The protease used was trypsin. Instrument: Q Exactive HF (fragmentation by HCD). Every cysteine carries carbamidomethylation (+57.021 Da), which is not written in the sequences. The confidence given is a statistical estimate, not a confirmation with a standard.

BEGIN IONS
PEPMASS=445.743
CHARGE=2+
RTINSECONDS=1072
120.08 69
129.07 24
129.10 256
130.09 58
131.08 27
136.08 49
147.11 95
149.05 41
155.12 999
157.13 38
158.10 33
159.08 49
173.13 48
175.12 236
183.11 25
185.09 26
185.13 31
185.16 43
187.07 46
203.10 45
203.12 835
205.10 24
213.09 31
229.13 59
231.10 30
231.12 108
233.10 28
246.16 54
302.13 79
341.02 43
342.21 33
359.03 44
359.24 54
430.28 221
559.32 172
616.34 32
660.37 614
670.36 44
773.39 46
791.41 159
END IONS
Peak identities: 157.13 AL-CO internal | 175.12 y1 | 185.13 AL internal | 203.10 TE-CO internal | 203.12 a2 | 205.10 MT-CO internal | 213.09 TE-H2O internal | 229.13 y2-NH3 | 231.10 TE internal | 231.12 b2 | 233.10 MT internal | 246.16 y2 | 302.13 TEA internal | 342.21 y3-NH3 | 359.24 y3 | 430.28 y4 | 559.32 y5 | 660.37 y6 | 773.39 y7-H2O | 791.41 y7
Sequence: VMTEALAR
Estimated confidence: 99%
Competing matches: none close
Mods: none
Elemental formula: C37H67N11O12S
Monoisotopic mass: 889.4691 Da
Neutral mass: 889.471 Da
Stretches of unproven order: none